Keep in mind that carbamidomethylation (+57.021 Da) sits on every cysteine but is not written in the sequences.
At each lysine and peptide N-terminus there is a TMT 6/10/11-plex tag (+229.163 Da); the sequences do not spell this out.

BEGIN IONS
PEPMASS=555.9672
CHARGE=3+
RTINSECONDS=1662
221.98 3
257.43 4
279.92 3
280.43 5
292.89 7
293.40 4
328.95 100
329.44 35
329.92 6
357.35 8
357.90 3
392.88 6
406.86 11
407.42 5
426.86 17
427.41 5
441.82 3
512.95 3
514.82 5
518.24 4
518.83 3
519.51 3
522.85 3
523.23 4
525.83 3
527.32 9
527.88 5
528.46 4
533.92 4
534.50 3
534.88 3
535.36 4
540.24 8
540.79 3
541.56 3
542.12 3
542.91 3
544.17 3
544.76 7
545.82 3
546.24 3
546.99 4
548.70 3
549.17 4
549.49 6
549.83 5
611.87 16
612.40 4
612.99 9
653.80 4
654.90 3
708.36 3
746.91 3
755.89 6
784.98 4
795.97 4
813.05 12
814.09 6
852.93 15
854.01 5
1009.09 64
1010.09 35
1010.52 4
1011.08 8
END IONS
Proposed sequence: unknown
Observed mass: 1664.880 Da

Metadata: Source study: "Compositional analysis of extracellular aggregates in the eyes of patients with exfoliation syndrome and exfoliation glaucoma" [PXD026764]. The specimen is from Homo sapiens. Recorded for this sample: material: lens capsule; fraction: 21% acetonitrile elution step. enzyme=trypsin. Note that the data were acquired on Orbitrap Fusion with CID fragmentation. MS2 resolution: low (0.5 m/z tolerance).